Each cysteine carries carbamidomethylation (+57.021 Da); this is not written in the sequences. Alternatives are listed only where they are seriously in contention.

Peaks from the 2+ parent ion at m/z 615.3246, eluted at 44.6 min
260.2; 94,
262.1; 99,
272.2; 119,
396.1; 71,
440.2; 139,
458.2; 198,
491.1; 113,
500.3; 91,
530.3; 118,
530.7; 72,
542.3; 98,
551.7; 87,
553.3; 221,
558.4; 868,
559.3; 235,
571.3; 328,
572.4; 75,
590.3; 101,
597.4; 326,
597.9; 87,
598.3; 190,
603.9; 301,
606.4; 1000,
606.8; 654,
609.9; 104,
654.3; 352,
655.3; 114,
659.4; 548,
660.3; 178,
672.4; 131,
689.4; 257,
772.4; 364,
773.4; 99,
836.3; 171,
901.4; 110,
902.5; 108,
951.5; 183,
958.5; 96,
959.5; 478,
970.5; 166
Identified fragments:
- precursor-H2O++, 606.4
- y5, 558.4
- y6, 659.4
- y7, 772.4
- b7-H2O, 654.3
- b6, 571.3
- y5 iso1, 559.3
- b6-H2O, 553.3
- b5, 458.2
- y6 iso1, 660.3
- b5-H2O, 440.2
- b7, 672.4
- b3, 272.2
- y10++, 530.3
- b7-H2O iso1, 655.3
- y8, 901.4
- y7 iso1, 773.4
- y9, 958.5
- b6 iso1, 572.4
Candidates, best first:
- IGTGELTPANTR | near certain, 99%
Modified residues: none | Chemical formula: C51H88N16O19 | Theoretical neutral mass: 1228.6412 Da | Explained intensity: 58% | Backbone bonds with an ion: 6 of 11 | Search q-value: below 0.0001 | From protein: U3 small nucleolar ribonucleoprotein protein MPP10 (AB1Y20_003332, A0AB34JBK6) | Location: 568-579 | Taxon: Prymnesium parvum | Observed mass: 1228.635 Da

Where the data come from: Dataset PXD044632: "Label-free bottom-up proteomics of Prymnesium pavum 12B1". Sample: Prymnesium parvum. Recorded for this sample: strain: 12B1; material: lyophilized cell pellet; extract: tryptic peptides (urea/SDS lysate). The peptides come from proteins digested with trypsin. Fragmentation: CID; instrument: Orbitrap Fusion. MS2 resolution: low (0.5 m/z tolerance).